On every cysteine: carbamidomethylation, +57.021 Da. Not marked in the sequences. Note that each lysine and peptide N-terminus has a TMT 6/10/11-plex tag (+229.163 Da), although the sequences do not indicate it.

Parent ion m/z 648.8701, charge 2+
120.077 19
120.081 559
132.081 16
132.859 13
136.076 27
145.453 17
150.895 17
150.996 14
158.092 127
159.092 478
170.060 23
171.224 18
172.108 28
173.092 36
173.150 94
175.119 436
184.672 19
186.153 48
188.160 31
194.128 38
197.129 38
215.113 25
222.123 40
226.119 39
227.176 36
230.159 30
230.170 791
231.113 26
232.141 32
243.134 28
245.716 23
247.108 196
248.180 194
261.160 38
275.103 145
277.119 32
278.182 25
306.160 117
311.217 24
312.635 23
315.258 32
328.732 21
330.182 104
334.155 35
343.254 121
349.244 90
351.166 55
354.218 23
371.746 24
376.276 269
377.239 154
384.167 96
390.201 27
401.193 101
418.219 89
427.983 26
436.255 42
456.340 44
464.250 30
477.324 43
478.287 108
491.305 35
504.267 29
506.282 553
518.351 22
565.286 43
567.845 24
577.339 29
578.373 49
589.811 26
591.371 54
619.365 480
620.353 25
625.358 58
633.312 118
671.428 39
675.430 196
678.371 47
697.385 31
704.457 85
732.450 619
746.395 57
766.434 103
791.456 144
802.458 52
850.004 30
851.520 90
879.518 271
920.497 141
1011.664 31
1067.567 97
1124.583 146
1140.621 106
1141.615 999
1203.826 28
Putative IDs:
  FELLFWGR (confidence 0.99)
Mods: only the fixed ones | Formula: C62[13C]4H94N13[15N]O13 | Monoisotopic mass: 1295.7229 Da | Precursor mass error: +2.1 ppm | Matched intensity: 56% | Bonds covered: 7 of 7 | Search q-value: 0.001 | Organism: Homo sapiens | Cleavage: one end was not made by the enzyme
Interpreted peaks: 120.08: immonium F, 158.09: y1-NH3, 159.09: immonium W, 175.12: y1, 215.11: y2-NH3, 227.18: internal LL, 230.17: cleaved tag, 232.14: y2, 243.13: internal EL, 261.16: internal LF, 306.16: internal FW-CO, 334.16: internal FW, 349.24: a1, 377.24: b1, 401.19: y3-NH3, 418.22: y3, 478.29: a2, 506.28: b2, 565.29: y4, 591.37: a3, 619.37: b3, 678.37: y5, 704.46: a4, 732.45: b4, 791.46: y6, 851.52: a5, 879.52: b5, 920.50: y7

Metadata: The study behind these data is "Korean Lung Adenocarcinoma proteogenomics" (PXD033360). The sample is from Homo sapiens. Sample conditions: material: lung tissue; clinical group: never-smoker lung adenocarcinoma without EGFR or ALK alteration; extract: tryptic peptides, high-pH reversed-phase fraction, global proteome; fraction: 6. The protease used was trypsin. Tandem mass spectra were obtained on Q Exactive by means of HCD fragmentation.